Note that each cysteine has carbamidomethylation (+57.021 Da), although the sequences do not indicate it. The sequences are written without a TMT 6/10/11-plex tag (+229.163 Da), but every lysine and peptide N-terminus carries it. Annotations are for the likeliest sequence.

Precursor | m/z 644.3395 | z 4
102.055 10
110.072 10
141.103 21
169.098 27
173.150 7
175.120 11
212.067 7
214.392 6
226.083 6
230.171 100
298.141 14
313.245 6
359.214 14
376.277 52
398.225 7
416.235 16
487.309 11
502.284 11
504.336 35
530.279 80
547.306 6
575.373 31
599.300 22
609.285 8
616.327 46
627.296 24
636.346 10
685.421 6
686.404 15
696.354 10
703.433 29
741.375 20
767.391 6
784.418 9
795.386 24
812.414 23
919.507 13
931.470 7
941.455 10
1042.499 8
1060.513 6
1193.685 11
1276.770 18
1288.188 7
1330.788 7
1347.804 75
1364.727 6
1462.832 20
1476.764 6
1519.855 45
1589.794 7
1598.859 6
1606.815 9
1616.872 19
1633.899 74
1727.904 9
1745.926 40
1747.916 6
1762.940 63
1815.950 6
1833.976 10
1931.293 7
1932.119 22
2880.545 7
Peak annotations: 376.277 = y(1) +K, 504.336 = y(2) +Q, 575.373 = y(3) +A, 703.433 = y(4) +Q, 919.507 = y(6) +TD, 1276.770 = y(7) +K, 1347.804 = y(8) +A, 1462.832 = y(9) +D, 1519.855 = y(10) +G, 1633.899 = y(11) +N, 1762.940 = y(12) +E, 1833.976 = y(13) +A, 359.214 = b(1) +E, 416.235 = b(2) +G, 530.279 = b(3) +N, 741.375 = b(5) +NP, 812.414 = b(6) +A, 941.455 = b(7) +E, 487.309 = y(2)-17, 685.421 = y(4)-18, 686.404 = y(4)-17, 1330.788 = y(8)-17, 1616.872 = y(11)-17, 1745.926 = y(12)-17, 1815.950 = y(13)-18, 398.225 = b(2)-18, 627.296 = b(4)-17, 795.386 = b(6)-17, 502.284 = a(3), 784.418 = a(6), 141.103 = int(PA-28), 169.098 = int(PA), 298.141 = int(PAE), 102.055 = imm E, 230.171 = cleaved tag
Candidate peptides:
* EGNNPAENGDAKTDQAQK | 99%
Calculated monoisotopic mass: 2573.3290 Da | Error: -0.0 ppm | From protein: Non-histone chromosomal protein HMG-17 (HMGN2, P05204) | Location: 65-82 | Protein's organism: Homo sapiens

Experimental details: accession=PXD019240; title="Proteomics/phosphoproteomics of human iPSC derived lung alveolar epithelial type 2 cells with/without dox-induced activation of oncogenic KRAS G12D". The sample originates from Homo sapiens. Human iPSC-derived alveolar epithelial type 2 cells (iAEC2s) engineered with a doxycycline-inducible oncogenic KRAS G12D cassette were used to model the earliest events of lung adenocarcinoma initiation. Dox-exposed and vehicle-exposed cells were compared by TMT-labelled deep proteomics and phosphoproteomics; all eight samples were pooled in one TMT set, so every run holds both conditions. Conditions of this sample: strain: iPSC line with NKX2-1 GFP and SFTPC tdTomato reporters; material: iPSC-derived alveolar epithelial type 2 cells; genotype: doxycycline-inducible KRAS G12D in AAVS1; extract: whole proteome; tmt mix: doxycycline vs vehicle. Cleaved with trypsin. Spectra from Q Exactive HF-X. The peak lists were processed by MaxQuant, which moves fragments of known charge to their 1+ m/z.